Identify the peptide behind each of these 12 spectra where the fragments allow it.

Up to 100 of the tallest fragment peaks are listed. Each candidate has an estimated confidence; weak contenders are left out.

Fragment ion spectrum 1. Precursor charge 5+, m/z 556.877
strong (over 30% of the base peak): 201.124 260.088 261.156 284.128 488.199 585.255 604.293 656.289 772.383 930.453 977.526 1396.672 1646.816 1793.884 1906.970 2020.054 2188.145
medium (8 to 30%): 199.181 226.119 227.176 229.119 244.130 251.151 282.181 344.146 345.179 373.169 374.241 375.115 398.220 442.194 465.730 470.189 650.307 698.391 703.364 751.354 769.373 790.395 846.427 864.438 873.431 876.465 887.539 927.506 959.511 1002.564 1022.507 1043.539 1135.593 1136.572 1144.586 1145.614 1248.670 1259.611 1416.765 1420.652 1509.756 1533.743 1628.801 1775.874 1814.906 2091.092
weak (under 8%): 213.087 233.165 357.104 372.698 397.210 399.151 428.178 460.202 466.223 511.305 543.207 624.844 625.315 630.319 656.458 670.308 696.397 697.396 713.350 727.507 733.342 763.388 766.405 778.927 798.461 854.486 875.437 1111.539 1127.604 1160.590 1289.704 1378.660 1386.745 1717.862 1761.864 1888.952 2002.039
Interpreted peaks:
y2-NH3+	244.130
b3+	260.088
y2+	261.156
int. PAI	282.181
int. DID	344.146
a4+	345.179
b4+	373.169
y3+	374.241
int. IDPA	397.210
int. IFH	398.220
a5+	460.202
b5-H2O+	470.189
b5+	488.199
int. IIFH	511.305
b6+	585.255
y5+	604.293
y11++	625.315
b7+	656.289
y6+	703.364
y13++	751.354
b8+	769.373
y7-H2O+	772.383
y7+	790.395
Match: SGDIDPAIIFHLHDTLGM(+57.02)SVDDINK
Estimated probability: 35%
Close rivals: SGDIDPAIIFHLH(+57.02)DTLGMSVDDINK, probability 15%; SGDIDPAIIFHLHD(+57.02)TLGMSVDDINK, probability 15%; SGDIDPAIIFH(+57.02)LHDTLGMSVDDINK, probability 5%
The site of the modification is ambiguous.

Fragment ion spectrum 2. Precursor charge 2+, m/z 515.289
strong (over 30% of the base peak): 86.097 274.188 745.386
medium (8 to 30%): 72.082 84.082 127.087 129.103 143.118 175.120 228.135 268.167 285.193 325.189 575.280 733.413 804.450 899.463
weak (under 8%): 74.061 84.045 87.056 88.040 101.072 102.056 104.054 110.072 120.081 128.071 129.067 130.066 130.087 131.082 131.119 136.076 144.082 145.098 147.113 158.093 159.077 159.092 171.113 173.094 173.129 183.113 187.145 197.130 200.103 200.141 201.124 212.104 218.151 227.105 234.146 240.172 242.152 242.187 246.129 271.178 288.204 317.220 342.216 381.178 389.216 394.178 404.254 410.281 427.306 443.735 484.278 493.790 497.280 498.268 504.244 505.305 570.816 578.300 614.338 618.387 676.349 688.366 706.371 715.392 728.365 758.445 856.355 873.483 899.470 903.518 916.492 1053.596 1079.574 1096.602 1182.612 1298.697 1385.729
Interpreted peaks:
Imm-V	72.082
Imm-L/I	86.097
Imm-D	88.040
int. GI-CO	143.118
y1-NH3+	158.093
int. GI	171.113
y1+	175.120
int. GIA	242.152
b2-NH3+	268.167
y2+	274.188
b2+	285.193
b3-NH3+	325.189
b3+	342.216
y3+	389.216
y4+	504.244
y5+	575.280
y6+	688.366
y7-NH3+	728.365
y7+	745.386
y8-NH3+	899.463
y8+	916.492
Match: LK(+43.01)GIADDVR
Estimated probability: 90%
Monoisotopic mass: 1028.5615 Da

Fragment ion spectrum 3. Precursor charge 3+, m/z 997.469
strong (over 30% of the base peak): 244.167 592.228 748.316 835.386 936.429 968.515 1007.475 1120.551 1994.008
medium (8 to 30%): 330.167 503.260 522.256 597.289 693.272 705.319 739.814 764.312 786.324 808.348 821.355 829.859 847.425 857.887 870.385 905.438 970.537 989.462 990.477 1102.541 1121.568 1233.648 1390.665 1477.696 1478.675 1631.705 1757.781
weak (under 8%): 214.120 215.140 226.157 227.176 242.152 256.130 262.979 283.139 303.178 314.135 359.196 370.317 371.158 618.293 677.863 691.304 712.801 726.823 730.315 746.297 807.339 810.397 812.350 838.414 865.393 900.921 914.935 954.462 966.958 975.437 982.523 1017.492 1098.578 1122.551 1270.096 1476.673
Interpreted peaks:
y2-H2O+	226.157
int. II	227.176
y2+	244.167
b3-H2O+	256.130
int. PTD	314.135
y3+	359.196
b4-H2O+	371.158
y4+	522.256
int. PTDYD	592.228
b13-NH3++	739.814
b13++	748.316
b7-H2O+	786.324
b14++	829.859
y7+	835.386
b15-H2O++	870.385
y8+	936.429
y9-H2O+	989.462
y9+	1007.475
y10-H2O+	1102.541
y10+	1120.551
y11+	1233.648
b15+	1757.781
Match: ATTDK(+43.01)EDAYRDADYVIIATPTDYDPK
Estimated probability: 40%

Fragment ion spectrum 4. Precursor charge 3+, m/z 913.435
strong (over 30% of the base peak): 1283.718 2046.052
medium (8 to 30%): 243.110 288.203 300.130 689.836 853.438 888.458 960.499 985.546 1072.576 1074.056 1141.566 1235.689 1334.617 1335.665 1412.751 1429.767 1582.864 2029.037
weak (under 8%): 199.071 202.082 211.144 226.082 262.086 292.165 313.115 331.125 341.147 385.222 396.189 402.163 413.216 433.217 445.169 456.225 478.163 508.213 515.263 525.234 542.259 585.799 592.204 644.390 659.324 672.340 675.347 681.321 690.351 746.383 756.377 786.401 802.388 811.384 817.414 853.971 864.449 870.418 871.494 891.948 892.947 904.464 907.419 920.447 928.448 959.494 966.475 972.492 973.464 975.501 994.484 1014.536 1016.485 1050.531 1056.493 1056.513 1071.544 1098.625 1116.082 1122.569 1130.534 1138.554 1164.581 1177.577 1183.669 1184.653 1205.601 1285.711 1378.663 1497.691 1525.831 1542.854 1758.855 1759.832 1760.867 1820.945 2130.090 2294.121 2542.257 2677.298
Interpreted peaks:
b2+	202.082
y2+	288.203
b3-H2O+	313.115
b3+	331.125
int. PQD	341.147
y3-H2O+	385.222
b4+	445.169
int. SENM(+15.99)	478.163
b5+	592.204
y7+	871.494
y8+	985.546
y18++	1074.056
y9+	1098.625
y10+	1235.689
y12-NH3+	1412.751
y12+	1429.767
y13-NH3+	1525.831
y13+	1542.854
y15+	1820.945
y17-NH3+	2029.037
y17+	2046.052
y18-NH3+	2130.090
y19+	2294.121
Match: (+43.01)-ASENM(+15.99)TPQDYIGHHLNNLQLDLR
Estimated probability: 85%
Monoisotopic mass: 2737.2878 Da | Species: Enterobacter cloacae

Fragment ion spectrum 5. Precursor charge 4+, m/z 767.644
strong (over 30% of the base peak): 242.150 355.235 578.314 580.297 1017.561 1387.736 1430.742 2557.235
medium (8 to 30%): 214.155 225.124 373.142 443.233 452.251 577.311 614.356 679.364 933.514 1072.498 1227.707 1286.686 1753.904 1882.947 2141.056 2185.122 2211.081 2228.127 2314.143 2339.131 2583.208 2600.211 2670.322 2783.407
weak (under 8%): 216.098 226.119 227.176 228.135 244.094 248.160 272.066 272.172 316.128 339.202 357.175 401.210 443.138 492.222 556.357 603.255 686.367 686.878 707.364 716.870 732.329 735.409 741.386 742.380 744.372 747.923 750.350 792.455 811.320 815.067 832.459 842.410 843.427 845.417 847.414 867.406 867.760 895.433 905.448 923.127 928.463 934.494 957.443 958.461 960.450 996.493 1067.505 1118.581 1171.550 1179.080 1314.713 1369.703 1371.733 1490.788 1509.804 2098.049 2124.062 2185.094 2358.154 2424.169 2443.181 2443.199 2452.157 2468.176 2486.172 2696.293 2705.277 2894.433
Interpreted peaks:
a2+	214.155
int. NE-CO	216.098
b2-NH3+	225.124
int. PQ	226.119
int. IL	227.176
int. LN	228.135
b2+	242.150
int. NE	244.094
int. LPQ	339.202
b3+	355.235
int. LNE	357.175
y5+	443.233
y9-NH3++	452.251
y6+	580.297
y12++	614.356
y7+	679.364
y14++	686.367
y8+	792.455
y25+++	867.406
b18-H2O++	960.450
b9-H2O+	996.493
y10+	1017.561
y23++	1179.080
y12+	1227.707
y13+	1314.713
y14+	1371.733
y15-H2O+	1490.788
y18+	1753.904
y19+	1882.947
y21-NH3+	2124.062
y21+	2141.056
y22-NH3+	2211.081
y22+	2228.127
y23-H2O+	2339.131
y24-H2O+	2468.176
y24+	2486.172
y25-NH3+	2583.208
y25+	2600.211
y26-NH3+	2696.293
Match: IQILNEESSK(+43.01)ESTGHGSPLPQLVHGGPGR
Estimated probability: 90%
Monoisotopic mass: 3066.5483 Da

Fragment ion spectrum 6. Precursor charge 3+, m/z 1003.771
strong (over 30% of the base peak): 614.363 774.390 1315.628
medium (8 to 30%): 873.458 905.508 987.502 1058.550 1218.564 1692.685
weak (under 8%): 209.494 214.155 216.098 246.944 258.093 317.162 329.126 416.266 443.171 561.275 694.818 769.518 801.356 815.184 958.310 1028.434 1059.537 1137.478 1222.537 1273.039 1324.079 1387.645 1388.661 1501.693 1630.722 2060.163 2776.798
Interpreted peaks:
b3+	216.098
int. PC(+57.02)	258.093
int. APC(+57.02)	329.126
y4+	416.266
int. PC(+57.02)AN	443.171
y6+	614.363
y7+	774.390
y8+	873.458
y9+	987.502
y18++	1028.434
y10+	1058.550
y11+	1218.564
y12+	1315.628
y14+	1501.693
y15+	1630.722
b16+	1692.685
Match: GGTFTTAVGC(+57.02)HQC(+57.02)EDAPC(+57.02)ANVC(+57.02)PTGAIR via the M+2 peak
Estimated probability: 90%
Monoisotopic mass: 3006.2841 Da | Species: Enterobacter cloacae

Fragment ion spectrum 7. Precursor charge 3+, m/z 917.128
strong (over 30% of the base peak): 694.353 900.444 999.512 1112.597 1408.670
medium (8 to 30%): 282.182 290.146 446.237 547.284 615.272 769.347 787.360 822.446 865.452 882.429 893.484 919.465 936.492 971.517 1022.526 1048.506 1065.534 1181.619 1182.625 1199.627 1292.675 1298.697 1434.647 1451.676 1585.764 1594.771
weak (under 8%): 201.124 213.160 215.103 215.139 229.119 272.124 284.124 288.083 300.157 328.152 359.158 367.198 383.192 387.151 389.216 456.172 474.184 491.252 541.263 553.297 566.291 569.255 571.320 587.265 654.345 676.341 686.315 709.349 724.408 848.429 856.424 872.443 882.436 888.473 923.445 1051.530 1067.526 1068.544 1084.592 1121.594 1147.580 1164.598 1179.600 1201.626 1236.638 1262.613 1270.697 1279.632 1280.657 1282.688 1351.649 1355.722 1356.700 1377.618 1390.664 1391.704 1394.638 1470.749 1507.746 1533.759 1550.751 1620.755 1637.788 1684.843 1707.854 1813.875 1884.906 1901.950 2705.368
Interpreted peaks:
int. LS	201.124
int. LV	213.160
int. DV	215.103
int. TL	215.139
int. VE	229.119
int. VGD	272.124
int. GDD	288.083
y2+	290.146
int. VEA	300.157
int. SVGD	359.158
int. VGDD	387.151
y3+	389.216
y4+	446.237
b9-H2O++	491.252
y5+	547.284
b5+	615.272
y6-H2O+	676.341
b6+	686.315
y6+	694.353
b7-H2O+	769.347
b7+	787.360
y7-NH3+	848.429
y7+	865.452
a8+	872.443
b8-H2O+	882.429
b8+	900.444
y8-NH3+	919.465
y8+	936.492
a9+	971.517
b9+	999.512
y9-NH3+	1048.506
y9+	1065.534
b10+	1112.597
y10-NH3+	1147.580
y10+	1164.598
b11-H2O+	1181.619
b11-H2O+ M+1	1182.625
b11+	1199.627
y11-NH3+	1262.613
a12+	1270.697
y11+	1279.632
b12+	1298.697
b13+	1355.722
y12-NH3+	1377.618
y13-NH3+	1434.647
y13+	1451.676
b14+	1470.749
y14+	1550.751
b15+	1585.764
y15-NH3+	1620.755
y15+	1637.788
b16+	1684.843
b17+	1813.875
b18+	1884.906
Match: DRVEDATLVLSVGDDVEAK(+43.01)FTGVDR
Estimated probability: 90%
Monoisotopic mass: 2748.3566 Da | Species: Enterobacter cloacae

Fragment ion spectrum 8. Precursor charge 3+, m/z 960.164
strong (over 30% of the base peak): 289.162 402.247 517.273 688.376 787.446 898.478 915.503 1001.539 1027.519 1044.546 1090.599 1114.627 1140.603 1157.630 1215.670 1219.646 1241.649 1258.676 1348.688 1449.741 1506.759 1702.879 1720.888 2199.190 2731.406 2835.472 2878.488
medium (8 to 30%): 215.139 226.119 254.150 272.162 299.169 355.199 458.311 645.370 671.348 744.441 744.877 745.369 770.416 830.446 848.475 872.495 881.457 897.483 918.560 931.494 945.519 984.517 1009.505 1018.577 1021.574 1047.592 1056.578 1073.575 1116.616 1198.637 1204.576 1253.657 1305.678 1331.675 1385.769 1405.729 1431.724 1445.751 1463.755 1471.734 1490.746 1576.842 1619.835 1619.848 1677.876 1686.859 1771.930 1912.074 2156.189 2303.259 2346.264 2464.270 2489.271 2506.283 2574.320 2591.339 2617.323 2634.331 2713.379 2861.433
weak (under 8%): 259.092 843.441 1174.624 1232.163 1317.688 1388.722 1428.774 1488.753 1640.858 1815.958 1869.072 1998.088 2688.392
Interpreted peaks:
y4+	458.311
y7-H2O+	830.446
y7+	848.475
y9-NH3+	1001.539
y9+	1018.577
y19-H2O++	1047.592
y19++	1056.578
y22++	1253.657
y23++	1317.688
y17+	1912.074
y20+	2199.190
y21+	2346.264
y22-NH3+	2489.271
y22+	2506.283
y23-NH3+	2617.323
y23+	2634.331
y24-H2O+	2713.379
y24+	2731.406
parent+	2878.488
Match: FPQC(+57.02)FSAEGEARPLK(+43.01)VGIFQDLVAR
Estimated probability: 25%
Close rivals: AVANMVVNAARYGNGWIKVSSGTELNR via the M+1 peak, probability 20%
The evidence is split between these peptides.

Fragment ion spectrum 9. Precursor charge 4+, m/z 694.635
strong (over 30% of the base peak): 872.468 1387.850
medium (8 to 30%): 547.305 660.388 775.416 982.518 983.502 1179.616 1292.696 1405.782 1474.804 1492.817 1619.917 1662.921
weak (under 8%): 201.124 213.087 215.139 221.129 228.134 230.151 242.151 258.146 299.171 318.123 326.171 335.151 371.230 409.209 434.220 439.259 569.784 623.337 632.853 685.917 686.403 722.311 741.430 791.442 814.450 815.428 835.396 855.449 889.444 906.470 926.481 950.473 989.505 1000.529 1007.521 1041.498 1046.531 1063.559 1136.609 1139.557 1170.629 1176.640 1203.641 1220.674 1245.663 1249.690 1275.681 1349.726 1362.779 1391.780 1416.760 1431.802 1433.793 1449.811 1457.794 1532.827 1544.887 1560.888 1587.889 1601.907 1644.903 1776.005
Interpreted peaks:
int. LS	201.124
int. PD	213.087
b2+	230.151
int. IQ	242.151
int. SIG	258.146
int. GIQ	299.171
y2-NH3+	318.123
int. PDI	326.171
y2+	335.151
int. LSIG	371.230
y3+	434.220
int. PDIL	439.259
y4+	547.305
y5+	660.388
y6+	775.416
y7-NH3+	855.449
y7+	872.468
y8-H2O+	982.518
y8-NH3+	983.502
y8+	1000.529
y10+	1170.629
b10+	1179.616
b11-NH3+	1275.681
b11+	1292.696
b12+	1405.782
b13-H2O+	1474.804
b13+	1492.817
b14-H2O+	1587.889
b15-H2O+	1644.903
b15+	1662.921
b16+	1776.005
Match: TKPTQHSVK(+43.01)ELLSIGIQPDILVC(+57.02)R
Estimated probability: 75%
Close rivals: TK(+43.01)PTQHSVKELLSIGIQPDILVC(+57.02)R, probability 10%
The site of the modification is ambiguous.

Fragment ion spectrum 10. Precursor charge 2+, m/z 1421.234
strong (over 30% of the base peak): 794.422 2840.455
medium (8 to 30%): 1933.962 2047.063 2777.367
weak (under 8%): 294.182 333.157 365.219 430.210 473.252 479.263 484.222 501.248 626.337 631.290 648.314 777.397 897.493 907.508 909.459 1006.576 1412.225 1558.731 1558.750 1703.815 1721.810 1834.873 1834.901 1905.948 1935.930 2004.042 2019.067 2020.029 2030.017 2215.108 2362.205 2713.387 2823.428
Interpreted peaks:
y2+	294.182
int. AFN	333.157
y3+	365.219
int. PAFN	430.210
y4+	479.263
int. PAFNA	501.248
y5+	626.337
int. PAFNAF	648.314
y7-NH3+	777.397
y7+	794.422
b9+	897.493
y8+	907.508
y9+	1006.576
parent-NH3++	1412.225
b15+	1558.750
b16-H2O+	1703.815
b16+	1721.810
b17+	1834.901
b18+	1933.962
a19+	2019.067
b19-NH3+	2030.017
b19+	2047.063
b22+	2362.205
parent+	2840.455
Match: NTVGVGVNRPGC(+57.02)FAEYLVIPAFNAFK via the M+1 peak
Estimated probability: 90%
Monoisotopic mass: 2839.4480 Da | Species: Enterobacter cloacae

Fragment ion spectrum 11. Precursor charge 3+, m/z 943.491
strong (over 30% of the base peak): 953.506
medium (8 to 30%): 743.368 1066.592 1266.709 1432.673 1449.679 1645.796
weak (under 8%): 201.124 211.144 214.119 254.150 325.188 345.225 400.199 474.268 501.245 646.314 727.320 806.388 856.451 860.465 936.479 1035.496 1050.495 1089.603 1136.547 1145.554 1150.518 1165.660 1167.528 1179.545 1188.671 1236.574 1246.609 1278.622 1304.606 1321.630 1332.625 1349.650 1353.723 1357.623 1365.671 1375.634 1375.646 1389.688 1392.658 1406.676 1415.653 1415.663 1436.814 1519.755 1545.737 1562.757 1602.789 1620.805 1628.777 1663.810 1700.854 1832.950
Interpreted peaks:
int. TV	201.124
int. LP	211.144
b2+	214.119
y3+	345.225
b3+	400.199
y4+	474.268
b4+	501.245
y6+	646.314
y7+	743.368
y8+	856.451
y9-NH3+	936.479
y9+	953.506
b8+	1035.496
y10+	1066.592
b9+	1150.518
y11+	1165.660
y12+	1266.709
b10+	1321.630
b11-NH3+	1375.634
b11+	1392.658
y14+	1436.814
b12+	1449.679
b13-NH3+	1545.737
b13+	1562.757
b14-H2O+	1645.796
b14+	1663.810
Match: NVWTNEKYDK(+43.01)AGITVLPIPGDELGR
Estimated probability: 90%
Monoisotopic mass: 2827.4505 Da

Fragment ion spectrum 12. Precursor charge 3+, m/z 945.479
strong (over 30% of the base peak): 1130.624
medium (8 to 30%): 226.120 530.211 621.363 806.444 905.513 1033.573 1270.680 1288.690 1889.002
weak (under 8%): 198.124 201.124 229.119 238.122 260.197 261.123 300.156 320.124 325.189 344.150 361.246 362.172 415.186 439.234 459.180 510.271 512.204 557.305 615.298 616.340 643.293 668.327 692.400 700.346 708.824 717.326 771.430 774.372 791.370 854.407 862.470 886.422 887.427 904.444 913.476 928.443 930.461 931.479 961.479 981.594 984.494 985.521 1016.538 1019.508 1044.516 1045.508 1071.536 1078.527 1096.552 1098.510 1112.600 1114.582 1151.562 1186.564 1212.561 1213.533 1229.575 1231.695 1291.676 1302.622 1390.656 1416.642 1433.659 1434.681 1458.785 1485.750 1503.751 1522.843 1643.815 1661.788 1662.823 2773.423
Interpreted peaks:
int. PQ-CO	198.124
int. DL-CO	201.124
int. PQ	226.120
int. DL	229.119
y2+	260.197
int. PY	261.123
b3+	300.156
int. DFG	320.124
int. PQV	325.189
y3+	361.246
int. PYT	362.172
b4+	415.186
int. PQVN	439.234
int. PQVNA	510.271
b5-H2O+	512.204
b5+	530.211
y10-NH3++	557.305
a6+	615.298
y11++	616.340
y5+	621.363
b6+	643.293
y6+	692.400
b13-NH3++	708.824
b13++	717.326
y7+	806.444
b8+	886.422
y8+	905.513
y9-NH3+	1016.538
y9+	1033.573
y10-H2O+	1112.600
y10+	1130.624
b11+	1229.575
y12-H2O+	1270.680
y12+	1288.690
b13-NH3+	1416.642
b13+	1433.659
y14+	1458.785
Match: ADLDDIKDGK(+43.01)DFGIGTPQVNAPYTLK
Estimated probability: 85%
Monoisotopic mass: 2833.4134 Da | Species: Enterobacter cloacae

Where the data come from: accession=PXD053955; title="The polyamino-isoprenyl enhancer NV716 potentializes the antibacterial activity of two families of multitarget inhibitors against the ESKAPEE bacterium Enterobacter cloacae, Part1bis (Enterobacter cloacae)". Taxon: Enterobacter cloacae. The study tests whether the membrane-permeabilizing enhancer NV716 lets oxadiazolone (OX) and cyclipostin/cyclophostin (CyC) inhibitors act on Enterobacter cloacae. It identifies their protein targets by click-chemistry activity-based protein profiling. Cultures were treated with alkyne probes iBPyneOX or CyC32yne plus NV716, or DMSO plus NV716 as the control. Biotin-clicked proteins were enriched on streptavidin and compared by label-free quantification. Cleaved with trypsin. MS/MS acquired on Q Exactive Plus. These are deconvoluted peaks, so an ion of higher charge, the precursor included, can appear at its 1+ m/z.